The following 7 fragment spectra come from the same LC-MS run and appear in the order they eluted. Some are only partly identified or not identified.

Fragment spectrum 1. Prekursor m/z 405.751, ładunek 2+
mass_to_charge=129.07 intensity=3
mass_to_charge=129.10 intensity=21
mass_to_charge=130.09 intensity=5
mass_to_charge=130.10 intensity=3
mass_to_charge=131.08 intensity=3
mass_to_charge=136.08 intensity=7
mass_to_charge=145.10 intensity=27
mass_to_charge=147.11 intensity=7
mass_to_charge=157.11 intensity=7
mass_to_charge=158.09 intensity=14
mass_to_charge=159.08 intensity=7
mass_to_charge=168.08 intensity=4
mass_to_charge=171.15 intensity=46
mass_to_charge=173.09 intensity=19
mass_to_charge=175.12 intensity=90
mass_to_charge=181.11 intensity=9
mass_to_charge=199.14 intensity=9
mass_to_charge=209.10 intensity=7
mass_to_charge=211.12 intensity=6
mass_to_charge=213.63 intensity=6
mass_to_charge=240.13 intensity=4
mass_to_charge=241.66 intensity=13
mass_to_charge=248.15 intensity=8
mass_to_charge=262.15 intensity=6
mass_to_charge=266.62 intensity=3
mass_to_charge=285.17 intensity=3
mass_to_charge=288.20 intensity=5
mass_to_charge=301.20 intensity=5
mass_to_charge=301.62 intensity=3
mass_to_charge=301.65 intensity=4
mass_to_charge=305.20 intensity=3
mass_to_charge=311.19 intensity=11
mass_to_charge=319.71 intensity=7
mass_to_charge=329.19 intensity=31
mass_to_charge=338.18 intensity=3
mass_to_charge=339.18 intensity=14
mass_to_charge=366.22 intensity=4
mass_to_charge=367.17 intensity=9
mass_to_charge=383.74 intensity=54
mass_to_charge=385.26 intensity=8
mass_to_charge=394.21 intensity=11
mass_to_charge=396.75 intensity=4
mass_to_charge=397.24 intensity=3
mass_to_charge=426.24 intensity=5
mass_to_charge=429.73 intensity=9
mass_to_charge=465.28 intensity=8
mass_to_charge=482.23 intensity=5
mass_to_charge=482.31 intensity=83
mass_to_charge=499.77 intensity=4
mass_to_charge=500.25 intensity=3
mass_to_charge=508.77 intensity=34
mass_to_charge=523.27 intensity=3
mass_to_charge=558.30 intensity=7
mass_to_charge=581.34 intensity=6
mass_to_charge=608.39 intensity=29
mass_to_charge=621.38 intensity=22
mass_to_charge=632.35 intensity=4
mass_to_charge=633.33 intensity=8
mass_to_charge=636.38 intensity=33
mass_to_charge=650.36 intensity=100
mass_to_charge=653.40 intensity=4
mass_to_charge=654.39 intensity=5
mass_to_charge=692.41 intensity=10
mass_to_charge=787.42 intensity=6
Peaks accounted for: 175.12 (y1 +R); 288.20 (y2 +L); 385.26 (y3 +P); 482.31 (y4 +P); 241.66 (y4++); 319.71 (y5++ +R); 173.09 (b2 +TA); 329.19 (b3 +R); 426.24 (b4 +P); 213.63 (b4++); 262.15 (b5++ +P); 636.38 (b6 +L); 157.11 (y1-H2O); 158.09 (y1-NH3); 465.28 (y4-NH3); 621.38 (y5-NH3); 311.19 (y5-NH3++); 145.10 (a2); 301.20 (a3); 608.39 (a6); 396.75 (parent-H2O++); 397.24 (parent-NH3++)
Proposed peptide: TARPPLR
Reliability: 55%
Other candidates: none

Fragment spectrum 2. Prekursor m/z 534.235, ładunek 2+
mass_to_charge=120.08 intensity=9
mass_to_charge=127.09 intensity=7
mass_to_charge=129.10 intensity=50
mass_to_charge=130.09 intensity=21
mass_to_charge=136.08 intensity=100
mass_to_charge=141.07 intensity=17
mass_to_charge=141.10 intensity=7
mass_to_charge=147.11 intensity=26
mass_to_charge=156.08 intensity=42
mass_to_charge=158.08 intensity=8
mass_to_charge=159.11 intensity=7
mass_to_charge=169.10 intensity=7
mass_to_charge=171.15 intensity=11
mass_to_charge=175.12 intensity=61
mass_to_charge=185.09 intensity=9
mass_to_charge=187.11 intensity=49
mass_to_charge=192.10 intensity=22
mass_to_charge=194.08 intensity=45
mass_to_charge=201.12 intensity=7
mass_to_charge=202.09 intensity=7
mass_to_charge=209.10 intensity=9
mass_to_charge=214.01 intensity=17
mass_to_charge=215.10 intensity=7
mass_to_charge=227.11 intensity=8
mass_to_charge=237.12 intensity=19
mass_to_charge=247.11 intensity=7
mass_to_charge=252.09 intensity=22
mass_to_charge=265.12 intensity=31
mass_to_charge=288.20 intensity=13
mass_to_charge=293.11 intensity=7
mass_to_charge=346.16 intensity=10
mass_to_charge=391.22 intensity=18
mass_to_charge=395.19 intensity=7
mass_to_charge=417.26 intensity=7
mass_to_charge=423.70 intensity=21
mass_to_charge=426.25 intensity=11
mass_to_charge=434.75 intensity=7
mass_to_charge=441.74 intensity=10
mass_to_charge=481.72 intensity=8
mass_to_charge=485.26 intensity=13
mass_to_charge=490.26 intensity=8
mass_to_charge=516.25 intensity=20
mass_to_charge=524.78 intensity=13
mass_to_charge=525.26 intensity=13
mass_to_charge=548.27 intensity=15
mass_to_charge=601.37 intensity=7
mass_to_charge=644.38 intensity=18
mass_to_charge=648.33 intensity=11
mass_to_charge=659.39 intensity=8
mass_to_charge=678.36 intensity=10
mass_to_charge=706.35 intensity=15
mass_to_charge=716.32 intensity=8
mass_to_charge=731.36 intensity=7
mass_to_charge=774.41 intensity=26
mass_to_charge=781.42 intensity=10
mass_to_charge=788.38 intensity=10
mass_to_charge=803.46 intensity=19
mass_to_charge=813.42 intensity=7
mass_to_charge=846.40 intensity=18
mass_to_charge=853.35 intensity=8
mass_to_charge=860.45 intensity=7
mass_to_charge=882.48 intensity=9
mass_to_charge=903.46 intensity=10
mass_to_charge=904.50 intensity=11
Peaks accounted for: none
Proposed peptide: no reliable match

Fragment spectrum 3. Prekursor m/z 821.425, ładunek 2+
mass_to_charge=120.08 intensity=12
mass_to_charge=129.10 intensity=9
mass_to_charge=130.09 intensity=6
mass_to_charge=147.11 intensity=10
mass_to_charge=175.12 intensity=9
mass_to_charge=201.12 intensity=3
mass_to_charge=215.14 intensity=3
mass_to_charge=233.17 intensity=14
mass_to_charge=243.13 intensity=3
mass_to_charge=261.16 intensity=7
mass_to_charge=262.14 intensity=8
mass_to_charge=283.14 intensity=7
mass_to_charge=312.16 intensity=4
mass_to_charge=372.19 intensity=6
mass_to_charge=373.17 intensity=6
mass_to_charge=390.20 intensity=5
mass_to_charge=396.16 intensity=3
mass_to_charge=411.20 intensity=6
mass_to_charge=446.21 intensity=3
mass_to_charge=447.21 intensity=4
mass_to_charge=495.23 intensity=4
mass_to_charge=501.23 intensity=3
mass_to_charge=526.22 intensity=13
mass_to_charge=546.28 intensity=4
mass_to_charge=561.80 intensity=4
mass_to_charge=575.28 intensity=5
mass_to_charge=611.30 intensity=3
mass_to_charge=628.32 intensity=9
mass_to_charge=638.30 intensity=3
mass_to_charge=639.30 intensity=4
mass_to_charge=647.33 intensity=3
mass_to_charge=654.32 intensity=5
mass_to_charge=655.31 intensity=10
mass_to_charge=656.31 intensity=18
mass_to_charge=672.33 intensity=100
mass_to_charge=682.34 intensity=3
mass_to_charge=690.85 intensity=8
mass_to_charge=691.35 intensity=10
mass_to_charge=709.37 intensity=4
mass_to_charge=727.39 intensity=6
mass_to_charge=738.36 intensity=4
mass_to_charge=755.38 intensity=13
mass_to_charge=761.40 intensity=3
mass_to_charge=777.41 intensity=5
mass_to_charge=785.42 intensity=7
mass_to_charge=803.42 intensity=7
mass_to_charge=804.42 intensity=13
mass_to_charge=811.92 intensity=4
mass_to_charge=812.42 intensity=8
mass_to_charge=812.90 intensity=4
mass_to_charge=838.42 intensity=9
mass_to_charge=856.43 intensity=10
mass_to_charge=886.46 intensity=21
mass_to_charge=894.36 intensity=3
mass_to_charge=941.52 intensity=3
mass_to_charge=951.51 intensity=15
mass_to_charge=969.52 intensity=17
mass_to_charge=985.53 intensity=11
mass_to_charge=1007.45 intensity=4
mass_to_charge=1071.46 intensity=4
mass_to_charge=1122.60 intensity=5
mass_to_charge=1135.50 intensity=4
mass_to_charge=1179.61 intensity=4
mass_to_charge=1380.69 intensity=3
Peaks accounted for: none
Proposed peptide: unknown

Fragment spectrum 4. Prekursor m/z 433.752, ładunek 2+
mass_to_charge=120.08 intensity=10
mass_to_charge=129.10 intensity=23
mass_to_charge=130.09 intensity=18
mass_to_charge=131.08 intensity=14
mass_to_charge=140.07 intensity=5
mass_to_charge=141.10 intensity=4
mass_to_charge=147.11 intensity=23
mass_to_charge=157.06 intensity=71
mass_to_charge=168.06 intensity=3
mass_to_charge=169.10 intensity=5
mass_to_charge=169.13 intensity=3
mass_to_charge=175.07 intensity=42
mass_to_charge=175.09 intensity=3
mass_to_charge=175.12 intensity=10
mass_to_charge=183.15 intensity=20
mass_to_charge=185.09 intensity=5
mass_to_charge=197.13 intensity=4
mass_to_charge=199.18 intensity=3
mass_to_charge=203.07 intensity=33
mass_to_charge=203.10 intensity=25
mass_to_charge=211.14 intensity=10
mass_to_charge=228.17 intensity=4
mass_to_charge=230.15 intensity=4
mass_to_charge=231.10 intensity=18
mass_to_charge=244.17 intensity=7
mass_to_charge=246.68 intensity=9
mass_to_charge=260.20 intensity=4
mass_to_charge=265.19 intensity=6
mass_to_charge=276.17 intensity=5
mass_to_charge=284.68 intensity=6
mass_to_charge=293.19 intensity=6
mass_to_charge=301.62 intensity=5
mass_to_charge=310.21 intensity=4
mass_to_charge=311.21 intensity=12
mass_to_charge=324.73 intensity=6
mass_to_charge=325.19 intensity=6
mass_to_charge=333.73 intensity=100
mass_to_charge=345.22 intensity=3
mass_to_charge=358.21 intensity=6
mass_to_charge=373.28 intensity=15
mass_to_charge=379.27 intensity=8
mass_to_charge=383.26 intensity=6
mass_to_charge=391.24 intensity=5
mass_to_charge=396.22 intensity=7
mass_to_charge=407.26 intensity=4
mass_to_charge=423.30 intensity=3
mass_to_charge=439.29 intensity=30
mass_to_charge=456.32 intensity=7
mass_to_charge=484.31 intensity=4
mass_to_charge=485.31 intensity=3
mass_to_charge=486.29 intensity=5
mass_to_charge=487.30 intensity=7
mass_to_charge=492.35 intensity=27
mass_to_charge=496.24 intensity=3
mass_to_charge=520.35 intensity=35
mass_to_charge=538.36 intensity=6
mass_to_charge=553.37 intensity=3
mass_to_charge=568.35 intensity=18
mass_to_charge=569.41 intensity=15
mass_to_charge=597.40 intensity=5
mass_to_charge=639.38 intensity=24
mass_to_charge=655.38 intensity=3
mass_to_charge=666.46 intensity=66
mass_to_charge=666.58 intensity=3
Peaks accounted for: none
Proposed peptide: no peptide assigned

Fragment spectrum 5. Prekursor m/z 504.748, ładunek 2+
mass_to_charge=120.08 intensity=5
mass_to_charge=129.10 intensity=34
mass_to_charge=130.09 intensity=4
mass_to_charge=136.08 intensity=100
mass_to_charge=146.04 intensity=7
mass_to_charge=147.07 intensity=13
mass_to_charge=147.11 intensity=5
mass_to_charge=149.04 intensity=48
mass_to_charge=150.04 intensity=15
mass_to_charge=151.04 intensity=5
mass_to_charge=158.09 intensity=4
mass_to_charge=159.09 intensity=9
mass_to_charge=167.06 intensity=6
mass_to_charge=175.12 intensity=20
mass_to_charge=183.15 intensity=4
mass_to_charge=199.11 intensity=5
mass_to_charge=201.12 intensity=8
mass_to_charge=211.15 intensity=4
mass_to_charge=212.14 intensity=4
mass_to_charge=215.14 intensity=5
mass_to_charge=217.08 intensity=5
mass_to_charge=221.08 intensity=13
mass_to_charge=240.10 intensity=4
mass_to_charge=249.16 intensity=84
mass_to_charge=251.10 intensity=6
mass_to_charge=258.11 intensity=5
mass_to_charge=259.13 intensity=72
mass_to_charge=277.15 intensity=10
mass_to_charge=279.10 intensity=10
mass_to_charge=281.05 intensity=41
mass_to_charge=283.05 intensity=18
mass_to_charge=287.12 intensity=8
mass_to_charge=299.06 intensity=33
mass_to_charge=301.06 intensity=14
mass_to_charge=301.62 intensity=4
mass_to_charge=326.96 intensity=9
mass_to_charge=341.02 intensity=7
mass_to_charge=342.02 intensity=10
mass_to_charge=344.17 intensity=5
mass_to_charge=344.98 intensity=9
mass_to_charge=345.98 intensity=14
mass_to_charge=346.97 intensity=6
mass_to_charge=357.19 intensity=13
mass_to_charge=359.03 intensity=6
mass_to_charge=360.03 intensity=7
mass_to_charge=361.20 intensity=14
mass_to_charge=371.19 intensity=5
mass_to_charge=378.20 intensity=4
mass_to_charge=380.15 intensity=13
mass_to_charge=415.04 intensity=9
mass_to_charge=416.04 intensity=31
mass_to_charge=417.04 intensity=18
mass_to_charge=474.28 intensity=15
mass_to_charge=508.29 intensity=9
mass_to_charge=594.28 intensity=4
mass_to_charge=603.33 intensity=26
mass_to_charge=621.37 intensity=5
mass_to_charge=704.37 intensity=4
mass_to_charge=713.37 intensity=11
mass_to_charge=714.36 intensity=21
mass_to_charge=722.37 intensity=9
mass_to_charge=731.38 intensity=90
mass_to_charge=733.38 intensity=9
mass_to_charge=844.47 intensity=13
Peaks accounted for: none
Proposed peptide: none found

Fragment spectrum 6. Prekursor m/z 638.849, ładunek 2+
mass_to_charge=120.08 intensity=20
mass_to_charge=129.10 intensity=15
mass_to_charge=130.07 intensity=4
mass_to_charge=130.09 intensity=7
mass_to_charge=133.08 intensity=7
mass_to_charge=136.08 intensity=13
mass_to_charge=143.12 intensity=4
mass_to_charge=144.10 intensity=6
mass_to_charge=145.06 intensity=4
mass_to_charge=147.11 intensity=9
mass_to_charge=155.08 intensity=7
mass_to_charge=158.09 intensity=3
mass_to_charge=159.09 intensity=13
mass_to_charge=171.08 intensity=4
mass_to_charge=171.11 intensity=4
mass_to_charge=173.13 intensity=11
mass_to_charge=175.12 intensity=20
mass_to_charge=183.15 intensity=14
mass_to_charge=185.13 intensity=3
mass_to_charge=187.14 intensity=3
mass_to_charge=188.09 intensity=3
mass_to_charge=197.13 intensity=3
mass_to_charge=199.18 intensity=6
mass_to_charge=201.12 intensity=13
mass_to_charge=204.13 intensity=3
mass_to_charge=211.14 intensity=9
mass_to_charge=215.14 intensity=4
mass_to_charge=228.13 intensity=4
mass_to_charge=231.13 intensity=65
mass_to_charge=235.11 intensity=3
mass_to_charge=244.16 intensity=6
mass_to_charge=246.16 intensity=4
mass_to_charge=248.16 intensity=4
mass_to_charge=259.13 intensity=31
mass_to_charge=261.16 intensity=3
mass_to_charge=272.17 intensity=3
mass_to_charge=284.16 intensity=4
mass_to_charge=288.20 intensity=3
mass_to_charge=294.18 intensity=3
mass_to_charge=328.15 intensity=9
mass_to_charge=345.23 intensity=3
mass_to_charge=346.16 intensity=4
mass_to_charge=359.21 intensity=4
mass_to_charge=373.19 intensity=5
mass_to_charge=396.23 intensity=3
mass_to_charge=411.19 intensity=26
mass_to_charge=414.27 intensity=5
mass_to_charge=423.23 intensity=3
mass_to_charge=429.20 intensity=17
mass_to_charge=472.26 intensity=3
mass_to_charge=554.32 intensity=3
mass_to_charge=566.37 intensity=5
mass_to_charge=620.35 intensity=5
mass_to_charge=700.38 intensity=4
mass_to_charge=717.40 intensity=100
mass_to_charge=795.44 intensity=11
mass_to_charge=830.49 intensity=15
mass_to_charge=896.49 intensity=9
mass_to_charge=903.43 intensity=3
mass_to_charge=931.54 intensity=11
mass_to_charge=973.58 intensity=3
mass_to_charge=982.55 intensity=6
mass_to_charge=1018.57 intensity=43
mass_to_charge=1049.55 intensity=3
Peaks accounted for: none
Proposed peptide: no reliable match

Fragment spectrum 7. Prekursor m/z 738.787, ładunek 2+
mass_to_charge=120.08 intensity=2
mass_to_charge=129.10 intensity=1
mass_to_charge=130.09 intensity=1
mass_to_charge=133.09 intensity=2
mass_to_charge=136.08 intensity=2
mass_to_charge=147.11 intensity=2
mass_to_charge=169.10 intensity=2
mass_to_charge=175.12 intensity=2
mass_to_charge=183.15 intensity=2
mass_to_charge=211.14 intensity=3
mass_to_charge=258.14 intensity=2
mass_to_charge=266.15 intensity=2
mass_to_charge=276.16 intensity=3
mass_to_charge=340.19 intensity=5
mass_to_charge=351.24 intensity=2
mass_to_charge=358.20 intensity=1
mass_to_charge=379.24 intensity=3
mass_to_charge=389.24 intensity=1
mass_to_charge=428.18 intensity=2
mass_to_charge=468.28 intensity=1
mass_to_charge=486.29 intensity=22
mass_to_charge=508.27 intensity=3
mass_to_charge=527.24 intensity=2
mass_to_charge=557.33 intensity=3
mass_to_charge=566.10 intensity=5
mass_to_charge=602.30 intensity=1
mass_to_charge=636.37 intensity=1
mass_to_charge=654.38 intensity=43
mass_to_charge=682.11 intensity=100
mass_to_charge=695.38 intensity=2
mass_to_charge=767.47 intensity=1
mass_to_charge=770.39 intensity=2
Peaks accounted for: none
Proposed peptide: unidentified

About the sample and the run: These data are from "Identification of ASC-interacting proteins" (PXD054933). Organism of origin: Mus musculus. Immunoprecipitation-mass spectrometry with an anti-ASC antibody was used to find proteins that interact with ASC during NLRP3 inflammasome stimulation. Wild-type and Asc knockout mouse bone marrow-derived macrophages were stimulated with LPS and ATP. The knockout IP serves as the background control. BMDMs primed with LPS (500 ng/mL, 4 h) then ATP (5 mM, 20 min); lysates immunoprecipitated with anti-ASC antibody; LC-MS/MS on Q Exactive HF. Recorded for this sample: material: bone marrow-derived macrophages; genotype: Asc knockout; treatment: LPS plus ATP; dose: LPS 500 ng/mL, ATP 5 mM; extract: anti-ASC immunoprecipitation. Cleaved with trypsin. Precursors were fragmented using HCD; instrument: Q Exactive HF.